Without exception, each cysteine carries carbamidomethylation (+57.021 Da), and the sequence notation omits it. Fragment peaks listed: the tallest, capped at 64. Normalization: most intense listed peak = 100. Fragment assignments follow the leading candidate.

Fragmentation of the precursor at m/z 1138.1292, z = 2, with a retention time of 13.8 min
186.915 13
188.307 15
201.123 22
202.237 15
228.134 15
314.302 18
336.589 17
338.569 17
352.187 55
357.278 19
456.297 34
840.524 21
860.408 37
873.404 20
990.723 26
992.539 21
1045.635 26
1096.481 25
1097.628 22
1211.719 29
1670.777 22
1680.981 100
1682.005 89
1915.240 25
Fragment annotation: 456.297 y4; 840.524 y8; 1097.628 y10 +QE; 1680.981 y15; 201.123 b2 +SI
Match: SIYACPILFLQEGILTPIAR
Reliability: 90%
Next best: n/a
Modifications: only the fixed ones
Calculated mass: 2274.2446 Da
Precursor error: -0.3 ppm
Backbone bonds with an ion: 5 of 19
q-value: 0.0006
From protein: CTP synthase (pyrG, O25116)
Neutral mass: 2274.244 Da
Residues the ladder does not order: S1-I2, Y3-C5, P6-L10, Q11-E12, G13-T16, P17-R20

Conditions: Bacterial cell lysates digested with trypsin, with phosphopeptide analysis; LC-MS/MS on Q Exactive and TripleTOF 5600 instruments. Sample conditions: organism: Helicobacter pylori. The proteins were cleaved with trypsin.